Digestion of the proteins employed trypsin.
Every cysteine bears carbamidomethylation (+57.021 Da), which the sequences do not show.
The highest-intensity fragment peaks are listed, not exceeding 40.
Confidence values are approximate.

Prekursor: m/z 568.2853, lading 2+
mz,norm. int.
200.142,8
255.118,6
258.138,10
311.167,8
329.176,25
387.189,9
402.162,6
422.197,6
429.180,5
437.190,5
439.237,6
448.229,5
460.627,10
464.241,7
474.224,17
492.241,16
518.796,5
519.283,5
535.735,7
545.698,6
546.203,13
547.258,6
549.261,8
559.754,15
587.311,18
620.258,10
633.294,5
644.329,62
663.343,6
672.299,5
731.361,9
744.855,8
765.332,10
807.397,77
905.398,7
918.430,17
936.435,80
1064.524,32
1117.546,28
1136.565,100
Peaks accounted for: y3 +PDR at 387.19, y4 +S at 474.22, y5 +I at 587.31, y6 +G at 644.33, y7 +Y at 807.40, y8 +E at 936.44, y9 +K at 1064.52, b2 +AK at 200.14, b3 +E at 329.18, b4 +Y at 492.24, b5 +G at 549.26, y8-H2O at 918.43, b3-H2O at 311.17, b7-H2O at 731.36
Candidates:
1. AKEYGISPDR, high, 99%
Modified residues: none
Molecular formula: C49H78N14O17
Precursor mass error: -9.6 ppm
Bonds covered: 7 of 9
Precursor neutral mass: 1134.556 Da
Order not fixed by the main ion series: P8-R10